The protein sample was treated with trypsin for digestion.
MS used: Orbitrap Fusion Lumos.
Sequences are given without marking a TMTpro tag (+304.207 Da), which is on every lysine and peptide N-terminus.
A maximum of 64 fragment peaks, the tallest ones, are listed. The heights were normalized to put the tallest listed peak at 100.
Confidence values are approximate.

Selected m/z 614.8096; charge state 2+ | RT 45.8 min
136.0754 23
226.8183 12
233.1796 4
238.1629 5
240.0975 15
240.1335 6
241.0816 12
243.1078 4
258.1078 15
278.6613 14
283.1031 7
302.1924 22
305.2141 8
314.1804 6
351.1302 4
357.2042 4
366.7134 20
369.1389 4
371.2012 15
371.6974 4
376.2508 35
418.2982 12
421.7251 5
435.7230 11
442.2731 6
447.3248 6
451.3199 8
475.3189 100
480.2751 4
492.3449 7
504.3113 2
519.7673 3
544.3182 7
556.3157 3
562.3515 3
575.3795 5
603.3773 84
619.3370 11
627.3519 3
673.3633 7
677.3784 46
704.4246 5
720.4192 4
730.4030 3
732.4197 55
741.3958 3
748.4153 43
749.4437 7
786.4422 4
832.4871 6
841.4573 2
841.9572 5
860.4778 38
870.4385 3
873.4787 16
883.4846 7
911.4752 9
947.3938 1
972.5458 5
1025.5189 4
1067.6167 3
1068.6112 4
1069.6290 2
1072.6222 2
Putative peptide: IGSDAYNQG (confidence 98%)
Matched intensity: 33% | Bonds covered: 7 of 8 | Precursor neutral mass: 1227.605 Da | Stretches of unproven order: Q8-G9
Labelled peaks:
- 475.32: b(2)
- 677.38: b(4)
- 748.42: b(5)
- 136.08: immonium Y
- 418.30: b(1)
- 911.48: b(6)
- 305.21: tag ion
- 883.48: a(6)
- 447.32: a(2)
- 720.42: a(5)
- 1025.52: b(7)
- 562.35: b(3)
- 730.40: b(5)-18